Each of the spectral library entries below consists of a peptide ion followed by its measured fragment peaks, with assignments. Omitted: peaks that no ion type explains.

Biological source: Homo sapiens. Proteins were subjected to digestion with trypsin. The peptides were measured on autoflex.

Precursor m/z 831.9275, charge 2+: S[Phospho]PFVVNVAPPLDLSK
{234.145, 2} y2
{313.185, 3} internal-VVN
{314.148, 37} b3-H3PO4
{347.225, 4} y3
{384.126, 3} a3
{385.224, 18} y7++
{412.122, 33} b3
{413.218, 19} b4-H3PO4
{423.221, 8} internal-PPLD
{483.198, 19} a4
{493.185, 3} b4-H2O
{511.197, 25} b4
{512.284, 21} b5-H3PO4
{536.304, 3} internal-PPLDL
{582.270, 8} a5
{592.249, 3} b5-H2O
{610.273, 3} b5
{626.322, 11} b6-H3PO4
{672.389, 10} y6
{707.280, 4} b6-NH3
{724.299, 6} b6
{725.392, 15} b7-H3PO4
{751.431, 7} y7-H2O
{769.442, 100} y7
{782.936, 25} p-H3PO4++
{796.430, 23} b8-H3PO4
{822.921, 2} p-H2O++
{823.372, 11} b7
{823.405, 3} p-NH3++
{840.478, 62} y8
{939.549, 13} y9
{1053.594, 30} y10
{1152.657, 34} y11
{1251.730, 7} y12
{1252.730, 8} y12 13C
Estimated probability: 99%

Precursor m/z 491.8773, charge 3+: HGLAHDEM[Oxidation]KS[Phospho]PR
{272.175, 37} y2
{308.166, 27} b3
{341.193, 22} y3-H3PO4
{371.665, 32} b7-H2O++
{379.205, 41} b4
{380.673, 37} b7++
{430.700, 23} y7-H3PO4++
{459.221, 51} p-H3PO4+++
{470.547, 73} p-CH4SO+++
{552.744, 97} b10-H3PO4++
{619.801, 100} y11-H3PO4++
{631.285, 44} b6
{659.781, 28} y11-H2O++
{668.792, 22} y11++
{745.365, 23} y6-H3PO4
{843.359, 35} y6
Estimated probability: 99%

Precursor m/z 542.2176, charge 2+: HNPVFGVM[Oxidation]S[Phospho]
{235.076, 11} y2-H3PO4
{269.050, 9} y2-CH4SO
{304.133, 9} internal-GVM[Oxidation]
{333.050, 60} y2
{432.119, 6} y3
{458.241, 13} internal-NPVF
{489.135, 6} y4
{493.236, 18} p-H3PO4++
{533.215, 6} p-H2O++
{572.213, 7} y5-CH4SO
{595.299, 37} b5
{636.208, 17} y5
{652.316, 77} b6
{733.378, 13} b7-H2O
{734.346, 8} y7-H3PO4
{751.386, 100} b7
{768.334, 8} y7-CH4SO
Estimated probability: 99%

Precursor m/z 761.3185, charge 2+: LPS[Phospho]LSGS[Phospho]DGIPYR
{378.138, 4} b3
{435.233, 50} y3
{537.303, 6} b6-H3PO4
{548.310, 7} y4
{578.258, 5} b5
{605.337, 24} y5
{607.259, 7} y11-H3PO4++
{655.792, 15} y12-H3PO4++
{703.326, 18} y6-NH3
{704.775, 36} y12++
{712.330, 100} p-H3PO4++
{720.376, 6} y6
{752.317, 6} p-H2O++
{789.375, 5} y7-H3PO4
{802.277, 4} b7
{819.332, 7} b8-H3PO4
{846.406, 12} y8-H3PO4
{876.354, 5} b9-H3PO4
{944.374, 6} y8
{974.322, 5} b9
{989.437, 5} b10-H3PO4
{1031.406, 9} y9
{1059.406, 11} a10
{1087.395, 6} b10
Estimated probability: 95%